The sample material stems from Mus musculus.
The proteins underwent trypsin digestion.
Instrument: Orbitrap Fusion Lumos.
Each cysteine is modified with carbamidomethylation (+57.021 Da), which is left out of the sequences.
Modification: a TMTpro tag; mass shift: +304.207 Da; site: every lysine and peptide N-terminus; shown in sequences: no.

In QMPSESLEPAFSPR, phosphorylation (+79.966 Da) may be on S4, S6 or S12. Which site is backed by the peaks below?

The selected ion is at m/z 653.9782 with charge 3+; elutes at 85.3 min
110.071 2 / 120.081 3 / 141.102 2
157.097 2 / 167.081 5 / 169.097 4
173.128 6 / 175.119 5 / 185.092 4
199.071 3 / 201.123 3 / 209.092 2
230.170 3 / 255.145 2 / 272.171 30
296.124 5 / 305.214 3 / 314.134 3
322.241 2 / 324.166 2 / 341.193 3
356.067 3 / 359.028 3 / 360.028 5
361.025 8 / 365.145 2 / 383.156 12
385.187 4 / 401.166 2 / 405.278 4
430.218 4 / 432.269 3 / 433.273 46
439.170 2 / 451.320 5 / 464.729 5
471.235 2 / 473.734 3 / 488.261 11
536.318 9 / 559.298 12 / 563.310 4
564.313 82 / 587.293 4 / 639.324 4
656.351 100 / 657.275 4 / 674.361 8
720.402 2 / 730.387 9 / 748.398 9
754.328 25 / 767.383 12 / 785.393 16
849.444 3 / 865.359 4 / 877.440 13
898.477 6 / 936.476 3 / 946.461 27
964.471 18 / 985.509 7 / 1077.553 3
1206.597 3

Supporting ion data: y5 at 657.275, y6 at 754.328 and b6 at 964.471. Fit: S12, not S6. Putting the modification on S12 matches y6 at 754.328, b5 at 877.440 and b6 at 964.471; putting it on S4 does not. The modification is located at S12, i.e. QMPSESLEPAFS(ph)PR.

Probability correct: 0.99
Matched peaks:
* 175.119 = y1
* 272.171 = y2
* 439.170 = y3
* 657.275 = y5
* 754.328 = y6
* 433.273 = b1
* 564.313 = b2
* 748.398 = b4
* 877.440 = b5
* 964.471 = b6
* 1077.553 = b7
* 1206.597 = b8
* 255.145 = y2-17
* 341.193 = y3-98
* 488.261 = y4-98
* 559.298 = y5-98
* 656.351 = y6-98
* 785.393 = y7-98
* 865.359 = y7-18
* 898.477 = y8-98
* 985.509 = y9-98
* 730.387 = b4-18
* 946.461 = b6-18
* 405.278 = a1
* 536.318 = a2
* 720.402 = a4
* 849.444 = a5
* 936.476 = a6
* 141.102 = internal-PA-28
* 157.097 = internal-PS-28
* 167.081 = internal-PS-18
* 169.097 = internal-PA
* 173.128 = internal-SL-28
* 185.092 = internal-PS
* 201.123 = internal-SL
* 296.124 = internal-PSE-18
* 314.134 = internal-PSE
* 401.166 = internal-PSES
* 120.081 = imm(F)
* 305.214 = intact tag